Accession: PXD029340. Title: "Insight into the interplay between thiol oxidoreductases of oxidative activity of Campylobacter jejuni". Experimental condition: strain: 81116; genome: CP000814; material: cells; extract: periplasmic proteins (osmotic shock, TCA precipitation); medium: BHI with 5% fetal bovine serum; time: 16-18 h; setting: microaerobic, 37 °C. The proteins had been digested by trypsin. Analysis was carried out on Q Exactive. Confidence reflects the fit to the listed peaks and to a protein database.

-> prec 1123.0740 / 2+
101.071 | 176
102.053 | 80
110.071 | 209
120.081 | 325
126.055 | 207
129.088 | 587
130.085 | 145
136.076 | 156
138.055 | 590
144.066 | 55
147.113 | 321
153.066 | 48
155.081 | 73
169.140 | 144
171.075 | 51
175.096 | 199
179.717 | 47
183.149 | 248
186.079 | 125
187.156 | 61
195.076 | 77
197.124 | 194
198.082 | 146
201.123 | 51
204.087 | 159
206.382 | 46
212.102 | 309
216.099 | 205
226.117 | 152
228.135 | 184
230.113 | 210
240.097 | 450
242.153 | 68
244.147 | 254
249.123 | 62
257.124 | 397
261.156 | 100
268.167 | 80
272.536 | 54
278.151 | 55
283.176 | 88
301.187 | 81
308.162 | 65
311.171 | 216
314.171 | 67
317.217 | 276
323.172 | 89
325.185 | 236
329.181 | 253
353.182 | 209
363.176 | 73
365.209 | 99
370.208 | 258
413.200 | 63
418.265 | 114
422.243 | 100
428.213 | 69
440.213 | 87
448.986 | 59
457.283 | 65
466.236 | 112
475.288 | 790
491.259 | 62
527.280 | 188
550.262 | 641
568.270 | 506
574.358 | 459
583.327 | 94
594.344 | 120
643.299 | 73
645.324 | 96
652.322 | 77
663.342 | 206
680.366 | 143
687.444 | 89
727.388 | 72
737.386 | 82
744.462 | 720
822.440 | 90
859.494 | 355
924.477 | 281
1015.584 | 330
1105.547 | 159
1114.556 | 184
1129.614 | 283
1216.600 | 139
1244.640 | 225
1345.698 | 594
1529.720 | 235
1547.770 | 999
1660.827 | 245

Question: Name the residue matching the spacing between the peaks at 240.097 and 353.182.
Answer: The distance between the peaks is 113.085, which fits the residue mass of leucine or isoleucine (L/I), 113.084.

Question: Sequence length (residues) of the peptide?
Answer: 21 residues.

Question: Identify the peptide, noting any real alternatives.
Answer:
- [-17.0265]-QQLNFIWTDSGLDGLVGTGIK [99%]

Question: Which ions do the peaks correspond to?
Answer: 147.11 -> y(1) | 317.22 -> y(3) | 418.27 -> y(4) | 475.29 -> y(5) | 574.36 -> y(6) | 687.44 -> y(7) | 744.46 -> y(8) | 859.49 -> y(9) | 240.10 -> b(2) | 353.18 -> b(3) | 727.39 -> b(6) | 130.09 -> y(1)-17 | 457.28 -> y(5)-18 | 212.10 -> a(2) | 325.19 -> a(3) | 1114.56 -> prec-17(2+) | 216.10 -> int GTG | 329.18 -> int GTGI | 101.07 -> immonium Q | 120.08 -> immonium F

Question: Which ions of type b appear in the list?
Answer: b2, b3 and b6.

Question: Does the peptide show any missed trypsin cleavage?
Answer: There are none.

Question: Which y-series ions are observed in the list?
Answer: y1, y3, y4, y5, y6, y7, y8 and y9.